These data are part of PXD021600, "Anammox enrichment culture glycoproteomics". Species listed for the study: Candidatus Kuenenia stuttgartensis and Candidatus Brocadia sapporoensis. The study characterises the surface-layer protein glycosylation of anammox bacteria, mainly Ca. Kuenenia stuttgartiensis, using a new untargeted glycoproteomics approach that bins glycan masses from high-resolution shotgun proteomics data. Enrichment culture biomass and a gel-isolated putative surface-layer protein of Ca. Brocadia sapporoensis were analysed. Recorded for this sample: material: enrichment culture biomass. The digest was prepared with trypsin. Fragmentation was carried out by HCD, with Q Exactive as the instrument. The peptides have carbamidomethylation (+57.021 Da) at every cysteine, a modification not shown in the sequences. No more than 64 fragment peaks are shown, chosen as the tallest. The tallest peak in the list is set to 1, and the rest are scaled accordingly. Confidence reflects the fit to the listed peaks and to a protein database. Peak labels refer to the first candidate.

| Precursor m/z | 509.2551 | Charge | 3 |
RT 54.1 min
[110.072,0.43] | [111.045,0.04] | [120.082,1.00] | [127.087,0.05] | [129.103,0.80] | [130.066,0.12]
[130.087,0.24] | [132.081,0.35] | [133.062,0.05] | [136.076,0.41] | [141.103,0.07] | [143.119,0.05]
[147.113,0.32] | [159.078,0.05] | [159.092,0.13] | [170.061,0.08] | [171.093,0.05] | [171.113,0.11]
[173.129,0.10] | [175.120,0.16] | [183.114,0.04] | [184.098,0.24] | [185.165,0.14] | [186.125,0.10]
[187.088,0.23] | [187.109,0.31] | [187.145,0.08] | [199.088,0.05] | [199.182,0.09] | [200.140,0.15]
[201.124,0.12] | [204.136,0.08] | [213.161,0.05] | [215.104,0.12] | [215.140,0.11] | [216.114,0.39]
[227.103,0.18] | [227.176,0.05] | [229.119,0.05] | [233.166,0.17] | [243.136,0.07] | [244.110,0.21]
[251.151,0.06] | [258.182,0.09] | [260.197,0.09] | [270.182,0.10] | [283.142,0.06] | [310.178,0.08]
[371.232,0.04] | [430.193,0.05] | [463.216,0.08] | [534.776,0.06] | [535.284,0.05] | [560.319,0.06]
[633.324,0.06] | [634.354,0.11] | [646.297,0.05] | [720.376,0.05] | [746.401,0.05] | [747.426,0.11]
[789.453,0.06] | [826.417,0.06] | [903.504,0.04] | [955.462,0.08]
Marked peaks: 147.113 [y1]; 310.178 [y2]; 560.319 [y4]; 826.417 [y6]; 955.462 [y7]; 534.776 [y8++]; 244.110 [b2]; 129.103 [y1-H2O]; 130.087 [y1-NH3]; 633.324 [y10-NH3++]; 216.114 [a2]; 110.072 [imm(H)]; 136.076 [imm(Y)]; 159.092 [imm(W)]
Possible sequences:
1. GWDVIEEHHLYK, 0.99
Modified residues: none
Elemental formula: C71H100N18O20
Precursor error: +4.8 ppm
Explained intensity: 37%
Bonds covered: 7 of 11
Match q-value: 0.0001
From protein: Putative pterin-4-alpha-carbinolamine dehydratase (PhhB, Q1PZ43)
Location: 33-44
Organism: Kuenenia stuttgartiensis
Order not fixed by the main ion series: G1-W2, D3-V4, E7-H8, H9-L10